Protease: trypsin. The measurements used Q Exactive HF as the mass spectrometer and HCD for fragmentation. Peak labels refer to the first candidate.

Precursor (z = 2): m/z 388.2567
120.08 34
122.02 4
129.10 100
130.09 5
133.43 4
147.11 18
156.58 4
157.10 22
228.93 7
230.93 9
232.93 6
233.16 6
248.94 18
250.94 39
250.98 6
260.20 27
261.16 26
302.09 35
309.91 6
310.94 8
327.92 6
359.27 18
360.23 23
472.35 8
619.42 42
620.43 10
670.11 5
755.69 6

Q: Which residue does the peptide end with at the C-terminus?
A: Lysine (K)

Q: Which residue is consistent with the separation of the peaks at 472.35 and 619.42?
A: They sit 147.07 apart, and that matches phenylalanine (F) (residue mass 147.07).

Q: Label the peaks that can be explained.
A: y1 +K 147.11 | y2 +I 260.20 | y3 +V 359.27 | y4 +L 472.35 | y5 +F 619.42 | b2 +GV 157.10 | y1-NH3 130.09 | a2 129.10 | internal FL-CO 233.16 | internal FL 261.16 | internal VFL 360.23 | Imm-F 120.08

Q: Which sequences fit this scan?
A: GVFLVIK
Conf.: confident

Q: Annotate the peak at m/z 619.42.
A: At m/z 619.42: y5, corresponding to the last 5 residues (FLVIK), charge 1+.

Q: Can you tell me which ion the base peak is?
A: Ion: a2. m/z: 129.10. Corresponds to the first 2 residues (GV), charge 1+, minus CO.